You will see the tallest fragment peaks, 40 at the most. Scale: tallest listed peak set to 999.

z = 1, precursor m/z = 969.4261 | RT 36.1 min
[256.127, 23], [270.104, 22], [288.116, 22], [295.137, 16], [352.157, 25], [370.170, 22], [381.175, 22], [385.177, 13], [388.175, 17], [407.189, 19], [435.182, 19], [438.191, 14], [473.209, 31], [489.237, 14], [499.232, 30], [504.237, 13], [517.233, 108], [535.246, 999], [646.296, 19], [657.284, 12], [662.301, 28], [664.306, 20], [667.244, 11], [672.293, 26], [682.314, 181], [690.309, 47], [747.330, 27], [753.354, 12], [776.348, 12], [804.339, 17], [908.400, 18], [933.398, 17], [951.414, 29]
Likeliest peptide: DTAFPGTGGF
Conf.: 0.99
Calculated mass: 968.4240 Da | Mass error: -5.3 ppm | Intensity explained: 86% | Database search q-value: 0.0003 | Protein: RNA-binding protein 14 (RBM14, Q96PK6) | Neutral mass: 968.419 Da | Order not fixed by the main ion series: D1-T2
Interpreted peaks:
| m/z | ion |
|---|---|
| 256.127 | internal PGT |
| 288.116 | b3 |
| 370.170 | internal PGTGG |
| 381.175 | y4 |
| 407.189 | a4 |
| 435.182 | b4 |
| 438.191 | y5 |
| 517.233 | y6-H2O |
| 535.246 | y6 |
| 662.301 | a7 |
| 664.306 | y7-H2O |
| 672.293 | b7-H2O |
| 682.314 | y7 |
| 690.309 | b7 |
| 747.330 | b8 |
| 753.354 | y8 |
| 776.348 | a9 |
| 804.339 | b9 |
| 951.414 | parent-H2O |

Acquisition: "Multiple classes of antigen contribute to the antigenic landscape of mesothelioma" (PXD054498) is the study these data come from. Sample organism: Homo sapiens. Conditions of this sample: material: pleural effusion cells; clinical group: epithelioid malignant pleural mesothelioma; extract: HLA class I peptides (W6/32 immunoprecipitation). No protease was added before measurement. Note that the instrument was Bruker Daltonics timsTOF series.